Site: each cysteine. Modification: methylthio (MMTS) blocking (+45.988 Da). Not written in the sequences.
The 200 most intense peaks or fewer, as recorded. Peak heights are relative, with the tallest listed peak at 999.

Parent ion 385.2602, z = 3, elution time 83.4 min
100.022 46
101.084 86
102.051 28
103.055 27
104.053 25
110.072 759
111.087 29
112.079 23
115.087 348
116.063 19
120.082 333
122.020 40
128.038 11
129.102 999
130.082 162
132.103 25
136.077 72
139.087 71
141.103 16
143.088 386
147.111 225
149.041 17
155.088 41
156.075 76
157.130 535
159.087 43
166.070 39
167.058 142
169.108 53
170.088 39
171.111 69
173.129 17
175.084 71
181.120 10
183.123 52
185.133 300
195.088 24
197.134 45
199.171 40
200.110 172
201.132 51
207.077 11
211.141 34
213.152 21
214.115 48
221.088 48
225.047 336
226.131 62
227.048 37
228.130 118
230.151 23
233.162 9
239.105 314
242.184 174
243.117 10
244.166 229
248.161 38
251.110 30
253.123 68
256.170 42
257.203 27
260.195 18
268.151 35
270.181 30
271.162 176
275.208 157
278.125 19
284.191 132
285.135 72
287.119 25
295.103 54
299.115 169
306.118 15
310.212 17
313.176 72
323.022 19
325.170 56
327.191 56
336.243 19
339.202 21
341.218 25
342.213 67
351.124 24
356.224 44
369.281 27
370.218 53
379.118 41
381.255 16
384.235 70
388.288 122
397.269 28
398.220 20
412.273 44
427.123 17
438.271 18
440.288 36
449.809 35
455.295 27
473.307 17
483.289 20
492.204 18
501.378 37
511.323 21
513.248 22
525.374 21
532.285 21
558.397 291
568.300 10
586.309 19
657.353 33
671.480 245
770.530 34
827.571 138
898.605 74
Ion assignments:
- 147.111: y1
- 275.208: y2
- 388.288: y3
- 501.378: y4
- 558.397: y5
- 671.480: y6
- 336.243: y6 2+
- 827.571: y8
- 898.605: y9
- 449.809: y9 2+
- 256.170: b3
- 483.289: b6
- 129.102: y1-H2O
- 157.130: a2
- 455.295: a6
Proposed peptide: LAAAGVLGILKK (prob. 99%)
Mods: none
Precursor error: -0.6 ppm
Explained intensity: 29%
Bond coverage: 8 of 11

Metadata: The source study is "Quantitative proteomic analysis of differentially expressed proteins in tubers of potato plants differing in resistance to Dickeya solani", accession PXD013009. Biological source: Solanum tuberosum. Sample details: material: tuber tissue. Enzymatic digestion was performed using trypsin. Instrument | Q Exactive.